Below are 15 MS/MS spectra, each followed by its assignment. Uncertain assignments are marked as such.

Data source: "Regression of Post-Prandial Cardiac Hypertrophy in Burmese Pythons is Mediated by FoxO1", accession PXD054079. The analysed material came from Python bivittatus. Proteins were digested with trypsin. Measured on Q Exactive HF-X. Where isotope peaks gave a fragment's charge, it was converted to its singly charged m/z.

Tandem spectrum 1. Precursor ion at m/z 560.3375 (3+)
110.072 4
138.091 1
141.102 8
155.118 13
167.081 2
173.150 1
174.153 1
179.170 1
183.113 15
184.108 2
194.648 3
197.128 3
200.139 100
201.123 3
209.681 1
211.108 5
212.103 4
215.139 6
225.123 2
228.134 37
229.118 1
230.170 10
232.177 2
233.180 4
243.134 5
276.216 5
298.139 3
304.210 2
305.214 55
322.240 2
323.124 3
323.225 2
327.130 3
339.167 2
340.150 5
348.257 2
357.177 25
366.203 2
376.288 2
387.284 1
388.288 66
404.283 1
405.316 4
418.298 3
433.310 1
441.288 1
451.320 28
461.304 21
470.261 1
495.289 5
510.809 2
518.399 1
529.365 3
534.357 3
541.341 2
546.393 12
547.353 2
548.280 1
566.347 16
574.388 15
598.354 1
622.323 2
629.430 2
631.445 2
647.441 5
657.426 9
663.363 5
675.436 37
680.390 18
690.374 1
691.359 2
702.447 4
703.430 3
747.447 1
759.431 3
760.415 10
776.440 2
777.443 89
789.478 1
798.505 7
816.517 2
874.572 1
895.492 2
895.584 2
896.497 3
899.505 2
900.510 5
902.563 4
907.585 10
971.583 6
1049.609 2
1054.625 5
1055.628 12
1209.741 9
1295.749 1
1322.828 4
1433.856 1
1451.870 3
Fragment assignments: {"184.108": "int PN-CO", "200.139": "a2", "211.108": "b2-NH3", "212.103": "int PN", "215.139": "int IE-CO", "225.123": "int IE-H2O", "228.134": "b2", "243.134": "int IE", "305.214": "intact tag", "327.130": "int PND", "339.167": "b3-H2O", "340.150": "b3-NH3", "357.177": "b3", "433.310": "y1-H2O", "451.320": "y1", "470.261": "b4", "518.399": "int LK[TMTpro]-CO", "546.393": "int LK[TMTpro]", "566.347": "y2", "657.426": "int ELK[TMTpro]-H2O", "663.363": "y3-NH3", "675.436": "int ELK[TMTpro]", "680.390": "y3", "759.431": "y4-H2O", "760.415": "y4-NH3", "777.443": "y4", "874.572": "a5", "902.563": "b5", "1209.741": "y5", "1322.828": "y6", "1433.856": "y7-H2O", "1451.870": "y7"}
Match: NIELK[TMTpro]PNDK[TMTpro]
Probability: 0.99
Other possibilities: none
Matched intensity: 62% | Neutral mass: 1677.991 Da

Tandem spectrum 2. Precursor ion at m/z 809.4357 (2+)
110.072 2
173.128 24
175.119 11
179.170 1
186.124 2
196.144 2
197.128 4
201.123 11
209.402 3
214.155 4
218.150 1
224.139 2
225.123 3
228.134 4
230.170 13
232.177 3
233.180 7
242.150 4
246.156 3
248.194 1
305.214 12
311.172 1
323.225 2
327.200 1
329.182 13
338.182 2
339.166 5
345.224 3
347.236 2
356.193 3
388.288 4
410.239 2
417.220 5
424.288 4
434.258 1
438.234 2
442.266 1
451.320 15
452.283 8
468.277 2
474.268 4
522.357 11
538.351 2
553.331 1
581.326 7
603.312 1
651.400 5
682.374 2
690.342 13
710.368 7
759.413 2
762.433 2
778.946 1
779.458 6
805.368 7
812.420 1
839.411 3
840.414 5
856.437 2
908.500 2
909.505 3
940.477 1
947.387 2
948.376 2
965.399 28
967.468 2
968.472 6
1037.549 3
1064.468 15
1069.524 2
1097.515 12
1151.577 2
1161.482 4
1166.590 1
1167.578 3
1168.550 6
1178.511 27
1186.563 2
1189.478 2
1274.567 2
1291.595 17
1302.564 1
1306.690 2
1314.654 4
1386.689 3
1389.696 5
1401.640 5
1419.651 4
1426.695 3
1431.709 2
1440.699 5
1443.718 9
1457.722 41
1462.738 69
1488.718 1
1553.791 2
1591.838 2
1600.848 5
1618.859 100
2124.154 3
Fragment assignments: {"305.214": "intact tag", "424.288": "a1", "451.320": "y1", "452.283": "b1", "522.357": "y2", "553.331": "a2", "581.326": "b2", "651.400": "y3", "682.374": "a3", "710.368": "b3", "762.433": "y4-NH3", "779.458": "y4", "839.411": "b4", "908.500": "y5", "967.468": "b5", "1037.549": "y6", "1166.590": "y7"}
Match: [TMTpro]-FEEEQEAK[TMTpro]
Probability: 0.90
Other possibilities: none
Matched intensity: 14% | Neutral mass: 1616.857 Da | Cleavage: one end was not made by the enzyme

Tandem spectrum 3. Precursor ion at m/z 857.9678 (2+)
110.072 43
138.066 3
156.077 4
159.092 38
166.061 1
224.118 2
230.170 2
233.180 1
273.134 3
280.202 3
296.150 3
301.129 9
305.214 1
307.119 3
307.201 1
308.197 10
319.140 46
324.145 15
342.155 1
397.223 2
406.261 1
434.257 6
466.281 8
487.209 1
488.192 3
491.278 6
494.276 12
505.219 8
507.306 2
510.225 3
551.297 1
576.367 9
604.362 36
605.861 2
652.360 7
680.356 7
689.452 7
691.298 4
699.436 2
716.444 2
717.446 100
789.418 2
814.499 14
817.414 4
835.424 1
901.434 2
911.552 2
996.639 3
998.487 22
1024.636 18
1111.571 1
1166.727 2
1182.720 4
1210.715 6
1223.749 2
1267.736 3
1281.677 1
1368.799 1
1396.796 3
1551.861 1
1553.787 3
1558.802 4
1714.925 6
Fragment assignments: {"110.072": "imm(H)", "159.092": "imm(W)", "296.150": "int WH-CO", "301.129": "y2-H2O", "305.214": "intact tag", "308.197": "int LPP", "319.140": "y2", "324.145": "int WH", "397.223": "int PLW", "406.261": "a1", "434.257": "b1", "487.209": "y3-H2O", "491.278": "b2", "494.276": "int PPLW", "505.219": "y3", "510.225": "int WWH", "576.367": "a3", "604.362": "b3", "680.356": "int PPLWW", "689.452": "a4", "691.298": "y4", "699.436": "b4-H2O", "717.446": "b4", "814.499": "b5", "817.414": "int PPLWWH", "901.434": "y6", "911.552": "b6", "996.639": "a7", "998.487": "y7", "1024.636": "b7", "1111.571": "y8", "1182.720": "a8", "1210.715": "b8", "1281.677": "y10", "1368.799": "a9", "1396.796": "b9", "1714.925": "prec"}
Match: [TMTpro]-EGLLPPLWWHY
Probability: 0.99
Other possibilities: none
Matched intensity: 87% | Neutral mass: 1713.921 Da | Cleavage: one end was not made by the enzyme

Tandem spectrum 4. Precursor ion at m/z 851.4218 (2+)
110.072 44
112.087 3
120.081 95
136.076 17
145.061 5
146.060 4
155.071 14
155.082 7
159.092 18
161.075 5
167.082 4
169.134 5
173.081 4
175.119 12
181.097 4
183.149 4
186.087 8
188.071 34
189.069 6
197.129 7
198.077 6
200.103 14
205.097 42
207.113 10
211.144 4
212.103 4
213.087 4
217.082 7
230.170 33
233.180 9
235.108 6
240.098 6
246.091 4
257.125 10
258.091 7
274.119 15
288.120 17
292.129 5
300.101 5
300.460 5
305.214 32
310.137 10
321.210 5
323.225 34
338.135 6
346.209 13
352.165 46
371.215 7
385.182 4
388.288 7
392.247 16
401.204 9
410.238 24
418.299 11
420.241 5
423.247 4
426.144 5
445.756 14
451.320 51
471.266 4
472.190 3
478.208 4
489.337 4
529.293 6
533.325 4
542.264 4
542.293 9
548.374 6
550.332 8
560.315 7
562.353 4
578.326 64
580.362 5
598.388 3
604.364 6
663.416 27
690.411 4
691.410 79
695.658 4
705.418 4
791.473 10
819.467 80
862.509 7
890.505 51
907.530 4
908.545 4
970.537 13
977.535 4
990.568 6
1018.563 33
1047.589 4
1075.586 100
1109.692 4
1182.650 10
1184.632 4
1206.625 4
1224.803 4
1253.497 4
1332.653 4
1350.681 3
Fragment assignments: {"120.081": "imm(F)", "145.061": "int GS", "159.092": "imm(W)", "161.075": "int GM-CO", "186.087": "int QG", "189.069": "int GM", "200.103": "int QA", "205.097": "y1", "207.113": "int SF-CO", "235.108": "int SF", "246.091": "int GMG", "257.125": "int AQG", "274.119": "int GSF-H2O", "292.129": "int GSF", "305.214": "intact tag", "352.165": "y2", "385.182": "int QAQG", "392.247": "b1", "478.208": "y4-H2O", "550.332": "a2", "560.315": "b2-H2O", "578.326": "b2", "663.416": "a3", "691.410": "b3", "791.473": "a4", "819.467": "b4", "862.509": "a5", "890.505": "b5", "990.568": "a6", "1018.563": "b6", "1047.589": "a7", "1075.586": "b7", "1206.625": "b8", "1350.681": "b10"}
Match: [TMTpro]-SWIQAQGMGSFW
Probability: 0.99
Other possibilities: none
Matched intensity: 58% | Neutral mass: 1700.829 Da | Cleavage: one end was not made by the enzyme

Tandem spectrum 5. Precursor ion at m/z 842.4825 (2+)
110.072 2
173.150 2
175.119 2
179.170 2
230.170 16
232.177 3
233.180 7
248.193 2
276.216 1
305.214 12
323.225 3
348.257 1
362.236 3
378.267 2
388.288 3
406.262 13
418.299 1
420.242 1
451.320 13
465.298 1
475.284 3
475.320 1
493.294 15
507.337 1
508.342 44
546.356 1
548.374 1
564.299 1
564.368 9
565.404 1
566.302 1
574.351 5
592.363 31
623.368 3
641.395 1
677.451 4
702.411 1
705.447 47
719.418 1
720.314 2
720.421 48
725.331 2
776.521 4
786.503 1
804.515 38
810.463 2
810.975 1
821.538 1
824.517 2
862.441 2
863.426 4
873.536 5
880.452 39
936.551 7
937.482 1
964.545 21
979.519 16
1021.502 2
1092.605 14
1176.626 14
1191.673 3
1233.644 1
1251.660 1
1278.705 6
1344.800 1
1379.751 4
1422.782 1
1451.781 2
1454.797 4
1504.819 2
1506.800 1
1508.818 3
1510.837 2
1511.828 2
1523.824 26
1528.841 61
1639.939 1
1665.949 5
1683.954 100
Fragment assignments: {"305.214": "intact tag", "378.267": "a1", "406.262": "b1", "451.320": "y1", "465.298": "a2", "475.284": "b2-H2O", "493.294": "b2", "508.342": "y2", "564.368": "a3", "574.351": "b3-H2O", "592.363": "b3", "623.368": "y3", "677.451": "a4", "702.411": "y4-H2O", "705.447": "b4", "720.421": "y4", "776.521": "a5", "786.503": "b5-H2O", "804.515": "b5", "862.441": "y5-H2O", "863.426": "y5-NH3", "880.452": "y5", "936.551": "a6", "964.545": "b6", "979.519": "y6", "1092.605": "y7", "1176.626": "b8", "1191.673": "y8", "1233.644": "b9", "1278.705": "y9", "1683.954": "prec"}
Match: [TMTpro]-TSVLVC[Carbamidomethyl]PDGK[TMTpro]
Probability: 0.99
Other possibilities: none
Matched intensity: 73% | Neutral mass: 1682.950 Da | Cleavage: one end was not made by the enzyme

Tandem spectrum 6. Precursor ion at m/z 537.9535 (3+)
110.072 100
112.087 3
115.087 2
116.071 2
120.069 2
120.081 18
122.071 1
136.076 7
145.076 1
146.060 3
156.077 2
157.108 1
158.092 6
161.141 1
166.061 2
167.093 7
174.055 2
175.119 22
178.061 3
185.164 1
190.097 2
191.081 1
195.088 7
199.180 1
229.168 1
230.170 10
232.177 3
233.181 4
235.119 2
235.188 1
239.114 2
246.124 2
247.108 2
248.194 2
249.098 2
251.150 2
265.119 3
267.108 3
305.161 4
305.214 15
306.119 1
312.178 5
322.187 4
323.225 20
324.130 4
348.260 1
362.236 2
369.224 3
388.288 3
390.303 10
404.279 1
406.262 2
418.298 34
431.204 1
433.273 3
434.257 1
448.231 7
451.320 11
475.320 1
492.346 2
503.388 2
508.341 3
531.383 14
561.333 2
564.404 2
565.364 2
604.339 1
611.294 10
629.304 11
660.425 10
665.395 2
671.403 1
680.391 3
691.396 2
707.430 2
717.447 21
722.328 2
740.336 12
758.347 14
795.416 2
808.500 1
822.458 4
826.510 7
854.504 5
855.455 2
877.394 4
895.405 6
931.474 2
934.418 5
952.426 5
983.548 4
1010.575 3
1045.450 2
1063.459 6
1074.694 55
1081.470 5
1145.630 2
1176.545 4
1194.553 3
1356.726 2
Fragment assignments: none
Match: unknown
Neutral mass: 1610.839 Da

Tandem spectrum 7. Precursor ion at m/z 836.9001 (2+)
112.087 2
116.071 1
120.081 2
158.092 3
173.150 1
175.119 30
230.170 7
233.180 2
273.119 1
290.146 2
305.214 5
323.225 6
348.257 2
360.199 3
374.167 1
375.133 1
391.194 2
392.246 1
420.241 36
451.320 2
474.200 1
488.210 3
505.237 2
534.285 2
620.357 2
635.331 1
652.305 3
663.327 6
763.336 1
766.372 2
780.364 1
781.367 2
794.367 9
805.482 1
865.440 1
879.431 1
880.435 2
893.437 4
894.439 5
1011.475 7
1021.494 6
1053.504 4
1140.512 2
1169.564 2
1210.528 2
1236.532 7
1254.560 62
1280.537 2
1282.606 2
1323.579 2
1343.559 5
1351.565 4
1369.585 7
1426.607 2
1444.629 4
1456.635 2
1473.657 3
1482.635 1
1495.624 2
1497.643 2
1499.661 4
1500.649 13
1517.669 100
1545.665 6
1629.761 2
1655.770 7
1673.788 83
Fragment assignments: {"112.087": "imm(R-NH3)", "120.081": "imm(F)", "158.092": "y1-NH3", "175.119": "y1", "273.119": "y2-NH3", "290.146": "y2", "305.214": "intact tag", "374.167": "y3-NH3", "375.133": "int NEM", "391.194": "y3", "392.246": "a1", "420.241": "b1", "474.200": "int NEMV", "488.210": "y4-NH3", "505.237": "y4", "534.285": "b2", "635.331": "a3", "652.305": "y5", "663.327": "b3", "763.336": "y6-NH3", "766.372": "a4", "780.364": "y6", "794.367": "b4", "865.440": "a5", "879.431": "y7", "893.437": "b5", "894.439": "b5 isotope", "1021.494": "b6", "1236.532": "y10-NH3", "1282.606": "b8"}
Match: [TMTpro]-N[Deamidated]NEMVQFNTDR
Probability: 0.99
Other possibilities: none
Matched intensity: 28% | Neutral mass: 1671.786 Da

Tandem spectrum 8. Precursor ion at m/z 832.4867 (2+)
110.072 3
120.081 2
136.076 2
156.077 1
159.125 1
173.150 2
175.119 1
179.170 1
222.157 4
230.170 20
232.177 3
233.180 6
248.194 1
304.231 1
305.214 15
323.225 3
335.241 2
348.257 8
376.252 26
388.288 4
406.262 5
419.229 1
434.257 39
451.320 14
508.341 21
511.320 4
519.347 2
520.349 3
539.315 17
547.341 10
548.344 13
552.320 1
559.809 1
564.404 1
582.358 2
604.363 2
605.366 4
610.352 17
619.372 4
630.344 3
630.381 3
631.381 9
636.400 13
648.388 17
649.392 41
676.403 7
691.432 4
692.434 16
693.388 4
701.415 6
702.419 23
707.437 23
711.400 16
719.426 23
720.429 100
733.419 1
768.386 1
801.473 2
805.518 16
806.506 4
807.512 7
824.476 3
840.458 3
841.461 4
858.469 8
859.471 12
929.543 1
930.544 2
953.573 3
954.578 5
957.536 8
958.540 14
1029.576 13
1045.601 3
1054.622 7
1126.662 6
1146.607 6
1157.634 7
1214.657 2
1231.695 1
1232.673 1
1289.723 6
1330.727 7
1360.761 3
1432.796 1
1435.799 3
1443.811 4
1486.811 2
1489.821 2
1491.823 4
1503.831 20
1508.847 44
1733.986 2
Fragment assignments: {"120.081": "imm(F)", "136.076": "imm(Y)", "305.214": "intact tag", "348.257": "a1", "376.252": "b1", "419.229": "int ATFV", "451.320": "y1", "508.341": "y2", "511.320": "a2", "539.315": "b2", "582.358": "a3", "610.352": "b3", "619.372": "y3-NH3", "636.400": "y3", "693.388": "b4-H2O", "707.437": "y4", "711.400": "b4", "806.506": "y5", "840.458": "b5-H2O", "858.469": "b5", "929.543": "a6", "953.573": "y6", "957.536": "b6", "1054.622": "y7"}
Match: [TMTpro]-AYATFVAQGK[TMTpro]
Probability: 0.99
Other possibilities: none
Matched intensity: 27% | Neutral mass: 1662.959 Da

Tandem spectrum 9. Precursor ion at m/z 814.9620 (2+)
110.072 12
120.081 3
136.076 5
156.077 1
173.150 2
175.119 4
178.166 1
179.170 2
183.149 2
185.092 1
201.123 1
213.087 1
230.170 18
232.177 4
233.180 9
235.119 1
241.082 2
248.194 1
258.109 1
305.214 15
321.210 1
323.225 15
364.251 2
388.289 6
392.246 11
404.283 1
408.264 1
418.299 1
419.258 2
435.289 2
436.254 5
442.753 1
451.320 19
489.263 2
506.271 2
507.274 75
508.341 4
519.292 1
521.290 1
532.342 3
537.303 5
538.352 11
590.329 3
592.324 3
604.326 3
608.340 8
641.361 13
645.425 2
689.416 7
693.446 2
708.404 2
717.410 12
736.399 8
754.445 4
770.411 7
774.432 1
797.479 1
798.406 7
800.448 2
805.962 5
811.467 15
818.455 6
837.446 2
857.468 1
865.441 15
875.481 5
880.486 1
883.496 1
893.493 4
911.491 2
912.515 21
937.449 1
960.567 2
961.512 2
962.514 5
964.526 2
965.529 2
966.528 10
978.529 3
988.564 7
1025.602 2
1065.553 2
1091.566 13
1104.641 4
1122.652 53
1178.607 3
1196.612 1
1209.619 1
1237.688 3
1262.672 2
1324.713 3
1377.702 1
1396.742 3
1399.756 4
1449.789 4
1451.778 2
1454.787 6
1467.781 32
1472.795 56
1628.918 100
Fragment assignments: {"305.214": "intact tag", "364.251": "a1", "392.246": "b1", "451.320": "y1", "489.263": "b2-H2O", "507.274": "b2", "538.352": "y2", "604.326": "b3", "641.361": "y3", "689.416": "a4", "717.410": "b4", "754.445": "y4", "800.448": "b5-H2O", "805.962": "prec-H2O^2", "811.467": "y5", "818.455": "b5", "857.468": "b6-H2O", "875.481": "b6", "912.515": "y6", "960.567": "a7", "988.564": "b7", "1025.602": "y7", "1091.566": "b8", "1104.641": "y8-H2O", "1122.652": "y8", "1178.607": "b9", "1237.688": "y9", "1628.918": "prec"}
Match: [TMTpro]-SDPITGLCSK[TMTpro]
Probability: 0.99
Other possibilities: none
Matched intensity: 55% | Neutral mass: 1627.909 Da

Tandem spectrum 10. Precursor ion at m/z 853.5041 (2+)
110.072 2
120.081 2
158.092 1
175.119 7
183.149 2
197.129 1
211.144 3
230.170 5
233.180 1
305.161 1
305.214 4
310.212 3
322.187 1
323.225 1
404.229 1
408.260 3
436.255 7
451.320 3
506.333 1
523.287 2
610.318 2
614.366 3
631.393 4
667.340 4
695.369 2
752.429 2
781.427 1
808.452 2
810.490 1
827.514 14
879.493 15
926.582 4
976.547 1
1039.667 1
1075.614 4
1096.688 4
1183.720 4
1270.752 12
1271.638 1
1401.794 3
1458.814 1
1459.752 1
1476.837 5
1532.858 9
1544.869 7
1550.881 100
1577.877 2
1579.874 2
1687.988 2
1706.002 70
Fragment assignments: {"120.081": "imm(F)", "158.092": "y1-NH3", "175.119": "y1", "305.161": "y2-NH3", "305.214": "intact tag", "310.212": "int LVP", "322.187": "y2", "404.229": "y3-NH3", "408.260": "a1", "436.255": "b1", "506.333": "int PVPIV", "523.287": "b2", "610.318": "b3", "614.366": "y5-NH3", "631.393": "y5", "667.340": "b4", "810.490": "y7-NH3", "827.514": "y7", "879.493": "b6", "926.582": "y8", "976.547": "b7", "1039.667": "y9", "1075.614": "b8", "1096.688": "y10", "1183.720": "y11", "1270.752": "y12", "1706.002": "prec"}
Match: [TMTpro]-MSSGLVPVPIVFR
Probability: 0.99
Other possibilities: none
Matched intensity: 53% | Neutral mass: 1704.994 Da | Cleavage: one end was not made by the enzyme

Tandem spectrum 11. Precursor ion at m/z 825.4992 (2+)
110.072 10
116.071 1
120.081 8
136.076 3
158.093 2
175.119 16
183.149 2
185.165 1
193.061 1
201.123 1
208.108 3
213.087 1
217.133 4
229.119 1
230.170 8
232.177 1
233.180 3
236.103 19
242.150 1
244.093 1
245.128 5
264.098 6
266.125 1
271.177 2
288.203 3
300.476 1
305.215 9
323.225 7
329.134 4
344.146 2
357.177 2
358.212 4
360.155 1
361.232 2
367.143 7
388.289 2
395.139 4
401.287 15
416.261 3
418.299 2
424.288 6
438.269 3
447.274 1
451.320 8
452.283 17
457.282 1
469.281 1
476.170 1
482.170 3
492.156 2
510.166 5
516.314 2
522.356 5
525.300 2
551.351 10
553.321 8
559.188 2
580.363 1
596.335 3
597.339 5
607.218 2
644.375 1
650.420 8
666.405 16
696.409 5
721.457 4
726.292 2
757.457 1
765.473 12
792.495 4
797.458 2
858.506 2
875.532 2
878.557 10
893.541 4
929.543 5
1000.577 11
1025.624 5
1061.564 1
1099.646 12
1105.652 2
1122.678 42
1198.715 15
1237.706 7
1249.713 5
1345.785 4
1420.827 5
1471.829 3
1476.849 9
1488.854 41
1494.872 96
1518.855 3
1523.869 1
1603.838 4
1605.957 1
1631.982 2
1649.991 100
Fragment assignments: {"120.081": "imm(F)", "158.093": "y1-NH3", "175.119": "y1", "242.150": "int VAA", "271.177": "y2-NH3", "288.203": "y2", "305.215": "intact tag", "357.177": "int LQD", "401.287": "y3", "424.288": "a1", "452.283": "b1", "516.314": "y4", "551.351": "b2", "644.375": "y5", "650.420": "b3", "721.457": "b4", "757.457": "y6", "792.495": "b5", "858.506": "y7", "875.532": "b6-H2O", "893.541": "b6", "929.543": "y8", "1000.577": "y9", "1099.646": "y10", "1198.715": "y11", "1249.713": "b9", "1649.991": "prec"}
Match: [TMTpro]-FVVAATLQDIIR
Probability: 0.99
Other possibilities: none
Matched intensity: 38% | Neutral mass: 1648.984 Da | Cleavage: one end was not made by the enzyme

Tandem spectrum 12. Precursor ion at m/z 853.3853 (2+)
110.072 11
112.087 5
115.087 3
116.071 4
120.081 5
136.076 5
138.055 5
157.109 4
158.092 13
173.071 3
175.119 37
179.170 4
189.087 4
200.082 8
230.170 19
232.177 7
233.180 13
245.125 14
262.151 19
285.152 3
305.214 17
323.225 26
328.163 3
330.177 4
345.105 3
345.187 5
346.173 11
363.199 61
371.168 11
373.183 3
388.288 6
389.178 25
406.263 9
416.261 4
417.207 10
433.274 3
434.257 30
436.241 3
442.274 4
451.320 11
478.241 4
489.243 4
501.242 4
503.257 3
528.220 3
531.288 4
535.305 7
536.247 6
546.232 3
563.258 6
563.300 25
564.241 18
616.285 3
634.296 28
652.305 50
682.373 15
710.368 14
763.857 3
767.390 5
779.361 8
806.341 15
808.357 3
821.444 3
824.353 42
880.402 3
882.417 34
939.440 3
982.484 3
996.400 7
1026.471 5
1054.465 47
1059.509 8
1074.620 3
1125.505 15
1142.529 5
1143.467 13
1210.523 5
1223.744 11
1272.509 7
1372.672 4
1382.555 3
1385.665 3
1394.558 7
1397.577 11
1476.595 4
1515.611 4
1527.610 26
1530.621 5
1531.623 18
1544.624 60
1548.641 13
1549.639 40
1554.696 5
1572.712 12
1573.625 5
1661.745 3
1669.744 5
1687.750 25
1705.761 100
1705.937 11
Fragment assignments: {"112.087": "imm(R-NH3)", "120.081": "imm(F)", "157.109": "y1-H2O", "158.092": "y1-NH3", "175.119": "y1", "189.087": "int TS", "245.125": "y2-NH3", "262.151": "y2", "305.214": "intact tag", "345.105": "int GDGD", "345.187": "y3-H2O", "346.173": "y3-NH3", "363.199": "y3", "406.263": "a1", "434.257": "b1", "535.305": "a2", "563.258": "y4-H2O", "563.300": "b2", "564.241": "y4-NH3", "634.296": "y5-H2O", "652.305": "y5", "682.373": "a3", "710.368": "b3", "767.390": "b4", "806.341": "y7-H2O", "824.353": "y7", "882.417": "b5", "939.440": "b6", "996.400": "y9", "1026.471": "a7", "1054.465": "b7", "1125.505": "b8", "1143.467": "y10", "1272.509": "y11", "1705.761": "prec"}
Match: [TMTpro]-EEFGDGDAW[Dioxidation]TSR
Probability: 0.90
Other possibilities: none
Matched intensity: 56% | Neutral mass: 1704.756 Da

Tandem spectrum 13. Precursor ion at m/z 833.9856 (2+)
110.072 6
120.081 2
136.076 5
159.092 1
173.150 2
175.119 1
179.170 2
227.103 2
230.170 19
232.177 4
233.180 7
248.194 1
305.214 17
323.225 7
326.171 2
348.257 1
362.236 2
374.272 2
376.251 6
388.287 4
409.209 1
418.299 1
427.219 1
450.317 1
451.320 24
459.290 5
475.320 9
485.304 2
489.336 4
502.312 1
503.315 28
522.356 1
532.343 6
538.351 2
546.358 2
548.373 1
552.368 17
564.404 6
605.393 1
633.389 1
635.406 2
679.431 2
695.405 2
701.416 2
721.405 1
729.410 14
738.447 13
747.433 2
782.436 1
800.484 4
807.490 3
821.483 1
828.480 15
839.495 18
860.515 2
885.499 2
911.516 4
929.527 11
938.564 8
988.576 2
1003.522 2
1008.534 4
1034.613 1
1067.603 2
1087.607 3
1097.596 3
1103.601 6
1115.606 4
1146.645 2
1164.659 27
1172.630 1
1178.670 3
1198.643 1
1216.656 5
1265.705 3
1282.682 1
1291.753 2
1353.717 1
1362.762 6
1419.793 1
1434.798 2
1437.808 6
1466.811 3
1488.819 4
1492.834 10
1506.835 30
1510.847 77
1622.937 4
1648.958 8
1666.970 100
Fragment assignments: {"159.092": "imm(W)", "305.214": "intact tag", "326.171": "int PEV", "374.272": "a1", "427.219": "int TPEV", "451.320": "y1", "475.320": "a2", "485.304": "b2-H2O", "503.315": "b2", "552.368": "y2", "701.416": "a4", "729.410": "b4", "738.447": "y3", "800.484": "a5", "821.483": "y4-H2O", "828.480": "b5", "839.495": "y4", "911.516": "b6-H2O", "929.527": "b6", "938.564": "y5", "1067.603": "y6", "1087.607": "a7", "1097.596": "b7-H2O", "1115.606": "b7", "1146.645": "y7-H2O", "1164.659": "y7", "1198.643": "b8-H2O", "1216.656": "b8", "1265.705": "y8", "1666.970": "prec"}
Match: [TMTpro]-PTPEVTWTK[TMTpro]
Probability: 0.99
Other possibilities: none
Matched intensity: 54% | Neutral mass: 1665.957 Da

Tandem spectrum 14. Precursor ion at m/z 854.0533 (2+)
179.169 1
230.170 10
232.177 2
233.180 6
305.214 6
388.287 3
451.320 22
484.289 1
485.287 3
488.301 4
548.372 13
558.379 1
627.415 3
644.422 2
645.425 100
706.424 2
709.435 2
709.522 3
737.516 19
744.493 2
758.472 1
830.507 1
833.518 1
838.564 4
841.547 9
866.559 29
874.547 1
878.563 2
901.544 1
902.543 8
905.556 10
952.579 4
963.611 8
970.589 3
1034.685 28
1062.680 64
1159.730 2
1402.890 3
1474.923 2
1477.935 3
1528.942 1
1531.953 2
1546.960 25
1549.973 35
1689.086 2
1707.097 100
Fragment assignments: {"305.214": "intact tag", "451.320": "y1", "548.372": "y2", "627.415": "y3-H2O", "645.425": "y3", "709.522": "a1", "737.516": "b1", "744.493": "y4", "838.564": "a2", "841.547": "y5", "866.559": "b2", "952.579": "y6-H2O", "963.611": "b3", "970.589": "y6", "1034.685": "a4", "1062.680": "b4", "1159.730": "b5", "1707.097": "prec"}
Match: [TMTpro]-K[TMTpro]EPVPPK[TMTpro]
Probability: 0.99
Other possibilities: none
Matched intensity: 75% | Neutral mass: 1706.092 Da

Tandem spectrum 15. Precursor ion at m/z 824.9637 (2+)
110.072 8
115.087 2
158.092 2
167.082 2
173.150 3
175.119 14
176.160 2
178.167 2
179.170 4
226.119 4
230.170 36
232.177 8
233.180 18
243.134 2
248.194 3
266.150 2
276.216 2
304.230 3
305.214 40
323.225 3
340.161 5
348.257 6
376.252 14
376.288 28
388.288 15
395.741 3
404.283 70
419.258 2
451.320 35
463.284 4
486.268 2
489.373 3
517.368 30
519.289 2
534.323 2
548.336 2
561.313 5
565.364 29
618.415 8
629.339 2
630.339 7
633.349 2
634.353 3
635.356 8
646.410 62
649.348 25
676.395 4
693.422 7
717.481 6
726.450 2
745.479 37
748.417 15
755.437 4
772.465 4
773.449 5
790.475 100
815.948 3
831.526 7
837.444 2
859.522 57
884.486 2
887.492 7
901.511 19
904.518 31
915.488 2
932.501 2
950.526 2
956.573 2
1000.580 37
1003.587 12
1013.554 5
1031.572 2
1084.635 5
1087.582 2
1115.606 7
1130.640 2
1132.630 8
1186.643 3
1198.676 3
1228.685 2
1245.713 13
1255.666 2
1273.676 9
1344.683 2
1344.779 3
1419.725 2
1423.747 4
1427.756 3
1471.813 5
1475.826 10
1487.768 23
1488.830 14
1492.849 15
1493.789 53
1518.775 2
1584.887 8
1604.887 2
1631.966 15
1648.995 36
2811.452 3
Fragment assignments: {"158.092": "y1-NH3", "175.119": "y1", "305.214": "intact tag", "348.257": "a1", "376.252": "b1", "463.284": "b2", "519.289": "y5", "534.323": "b3", "649.348": "b4", "748.417": "b5", "884.486": "y9-NH3", "901.511": "y9", "932.501": "b7", "1000.580": "y10", "1013.554": "b8-H2O", "1031.572": "b8", "1115.606": "y11", "1130.640": "b9", "1186.643": "y12", "1255.666": "y13-H2O", "1273.676": "y13"}
Match: [TMTpro]-ASADVPSVVSGTVR
Probability: 0.99
Other possibilities: none
Matched intensity: 18% | Neutral mass: 1647.913 Da | Cleavage: one end was not made by the enzyme